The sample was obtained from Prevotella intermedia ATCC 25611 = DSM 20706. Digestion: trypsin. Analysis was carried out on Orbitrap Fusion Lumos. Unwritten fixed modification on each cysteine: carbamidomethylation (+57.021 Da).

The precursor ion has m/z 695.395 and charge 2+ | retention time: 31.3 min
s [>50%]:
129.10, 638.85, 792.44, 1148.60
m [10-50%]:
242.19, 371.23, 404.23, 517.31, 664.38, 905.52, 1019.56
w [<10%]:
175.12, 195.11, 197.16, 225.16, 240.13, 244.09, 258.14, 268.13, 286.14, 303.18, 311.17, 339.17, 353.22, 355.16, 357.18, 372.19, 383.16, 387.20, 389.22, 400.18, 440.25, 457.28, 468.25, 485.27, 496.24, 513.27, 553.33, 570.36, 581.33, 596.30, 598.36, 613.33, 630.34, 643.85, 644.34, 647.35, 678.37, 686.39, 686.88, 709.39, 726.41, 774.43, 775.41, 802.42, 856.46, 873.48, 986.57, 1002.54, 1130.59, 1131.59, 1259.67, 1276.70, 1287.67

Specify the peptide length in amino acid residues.
11 residues.

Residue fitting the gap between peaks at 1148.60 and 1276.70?
A difference of 128.10 is observed; it matches lysine (K), residue mass 128.09.

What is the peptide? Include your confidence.
IKENIQFITQR
Assignment confidence: 99%

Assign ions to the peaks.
{"y1": 175.12, "b2-NH3": 225.16, "internal-KE-H2O": 240.13, "b2": 242.19, "internal-EN": 244.09, "internal-KE": 258.14, "y2": 303.18, "internal-ENI-H2O": 339.17, "b3-H2O": 353.22, "internal-ENI": 357.18, "b3": 371.23, "internal-KEN": 372.19, "y3-NH3": 387.20, "internal-IQF": 389.22, "y3": 404.23, "a4": 457.28, "b4-NH3": 468.25, "b4": 485.27, "y4": 517.31, "a5": 570.36, "b5-NH3": 581.33, "b5": 598.36, "y10-NH3 2+": 630.34, "y10 2+": 638.85, "y5-NH3": 647.35, "y5": 664.38, "prec-H2O 2+": 686.39, "prec-NH3 2+": 686.88, "b6-NH3": 709.39, "b6": 726.41, "y6-H2O": 774.43, "y6-NH3": 775.41, "y6": 792.44, "b7-NH3": 856.46, "b7": 873.48, "y7": 905.52, "b8": 986.57, "y8-NH3": 1002.54, "y8": 1019.56, "y9-H2O": 1130.59, "y9-NH3": 1131.59, "y9": 1148.60, "y10-NH3": 1259.67, "y10": 1276.70}

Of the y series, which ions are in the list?
y1, y2, y3, y4, y5, y6, y7, y8, y9 and y10.

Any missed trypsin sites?
The peptide has 1, after K2.